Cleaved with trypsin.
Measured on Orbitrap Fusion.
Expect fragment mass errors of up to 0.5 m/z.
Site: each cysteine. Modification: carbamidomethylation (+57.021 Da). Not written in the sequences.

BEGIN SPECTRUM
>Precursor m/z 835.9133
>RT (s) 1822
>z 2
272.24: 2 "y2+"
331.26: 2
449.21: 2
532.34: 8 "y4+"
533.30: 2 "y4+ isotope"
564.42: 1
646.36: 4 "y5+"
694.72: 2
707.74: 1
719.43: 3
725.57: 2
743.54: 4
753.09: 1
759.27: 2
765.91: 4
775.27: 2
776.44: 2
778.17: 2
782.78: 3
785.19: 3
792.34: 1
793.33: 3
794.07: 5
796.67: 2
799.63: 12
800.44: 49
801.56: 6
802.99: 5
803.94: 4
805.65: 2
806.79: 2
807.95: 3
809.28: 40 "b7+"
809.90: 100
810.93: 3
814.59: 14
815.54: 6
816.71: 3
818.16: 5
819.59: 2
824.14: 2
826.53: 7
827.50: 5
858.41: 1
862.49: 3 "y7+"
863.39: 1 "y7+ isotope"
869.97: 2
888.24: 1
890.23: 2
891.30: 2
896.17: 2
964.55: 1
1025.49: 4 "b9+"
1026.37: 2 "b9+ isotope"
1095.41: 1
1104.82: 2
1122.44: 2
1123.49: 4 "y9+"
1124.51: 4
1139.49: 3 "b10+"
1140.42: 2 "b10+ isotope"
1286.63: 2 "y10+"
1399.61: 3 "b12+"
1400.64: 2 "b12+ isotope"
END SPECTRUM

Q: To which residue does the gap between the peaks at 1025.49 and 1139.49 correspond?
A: Spacing 114.00 -> asparagine (N), residue mass 114.04.

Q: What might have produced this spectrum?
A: LAVTYFNSENPYPR 99%

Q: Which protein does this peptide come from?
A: Aminotransferase class III-fold pyridoxal phosphate-dependent enzyme (PTZ04_00915, A0ABT5UK11), residues 98 to 111 (not unique: other genes encoding it, 1).

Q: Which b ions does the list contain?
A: b7, b9, b10 and b12.

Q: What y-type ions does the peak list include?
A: y2, y4, y5, y7, y9 and y10.

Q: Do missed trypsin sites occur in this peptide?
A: None.